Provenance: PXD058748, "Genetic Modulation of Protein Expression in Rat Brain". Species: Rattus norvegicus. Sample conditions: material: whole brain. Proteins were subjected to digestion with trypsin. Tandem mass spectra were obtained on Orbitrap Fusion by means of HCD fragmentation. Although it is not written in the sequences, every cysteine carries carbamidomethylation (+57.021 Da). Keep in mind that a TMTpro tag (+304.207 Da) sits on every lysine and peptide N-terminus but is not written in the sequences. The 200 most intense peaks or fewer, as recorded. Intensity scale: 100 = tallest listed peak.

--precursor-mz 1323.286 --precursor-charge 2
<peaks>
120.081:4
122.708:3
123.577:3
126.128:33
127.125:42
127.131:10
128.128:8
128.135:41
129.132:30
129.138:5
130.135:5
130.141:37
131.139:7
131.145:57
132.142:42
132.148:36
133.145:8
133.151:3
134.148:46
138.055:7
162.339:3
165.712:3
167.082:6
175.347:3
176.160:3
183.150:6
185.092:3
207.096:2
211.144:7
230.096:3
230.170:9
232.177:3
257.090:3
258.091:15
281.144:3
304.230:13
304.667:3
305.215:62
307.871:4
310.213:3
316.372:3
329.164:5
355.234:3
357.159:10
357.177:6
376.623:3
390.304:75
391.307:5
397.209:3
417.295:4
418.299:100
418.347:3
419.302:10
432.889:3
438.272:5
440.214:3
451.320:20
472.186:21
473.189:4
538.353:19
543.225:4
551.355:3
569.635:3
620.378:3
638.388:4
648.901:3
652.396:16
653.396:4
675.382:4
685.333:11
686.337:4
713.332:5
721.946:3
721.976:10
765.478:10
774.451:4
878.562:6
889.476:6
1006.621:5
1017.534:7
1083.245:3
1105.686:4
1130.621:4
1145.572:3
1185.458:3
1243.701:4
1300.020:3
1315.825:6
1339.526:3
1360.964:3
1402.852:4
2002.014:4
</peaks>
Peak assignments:
| m/z | ion |
|---|---|
| 451.32 | y1+ +K |
| 538.35 | y2+ +S |
| 652.40 | y3+ +N |
| 765.48 | y4+ +L |
| 878.56 | y5+ +L |
| 1006.62 | y6+ +Q |
| 1105.69 | y7+ +V |
| 1315.83 | y9+ +PL |
| 1402.85 | y10+ +S |
| 418.30 | b1+ +I |
| 675.38 | b3+ +PC |
| 774.45 | b4+ +V |
| 889.48 | b5+ +D |
| 1017.53 | b7+ +AG |
| 1130.62 | b8+ +L |
| 1243.70 | b9+ +I |
| 390.30 | a1+ |
| 167.08 | int(SP-H2O) |
| 183.15 | int(PL-CO) |
| 185.09 | int(SP) |
| 211.14 | int(PL) |
| 230.10 | int(PC-CO) |
| 258.09 | int(PC) |
| 310.21 | int(PLV) |
| 355.23 | int(QLL) |
| 357.16 | int(PCV) |
| 357.18 | int(DAGL) |
| 438.27 | int(PLVQ) |
| 472.19 | int(PCVD) |
| 543.23 | int(PCVDA) |
| 551.36 | int(PLVQL) |
| 305.22 | intact tag |
| 126.13 | tag reporter |
| 127.13 | tag reporter |
| 127.13 | tag reporter |
| 128.13 | tag reporter |
| 128.14 | tag reporter |
| 129.13 | tag reporter |
| 129.14 | tag reporter |
| 130.14 | tag reporter |
| 130.14 | tag reporter |
| 131.14 | tag reporter |
| 131.15 | tag reporter |
| 132.14 | tag reporter |
| 132.15 | tag reporter |
| 133.15 | tag reporter |
| 133.15 | tag reporter |
| 134.15 | tag reporter |
| 391.31 | a1+ M+1 |
| 419.30 | b1+ M+1 |
| 473.19 | int(PCVD) M+1 |
| 653.40 | y3+ M+1 |
Likeliest peptide: IPCVDAGLISPLVQLLNSK - 0.99
Molecular formula: C107[13C]14H207N25[15N]4O33S
Intensity explained: 84%
Bonds covered: 15 of 18
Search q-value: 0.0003
Neutral mass: 2644.557 Da
Stretches of unproven order: P2-C3, A6-G7, P11-L12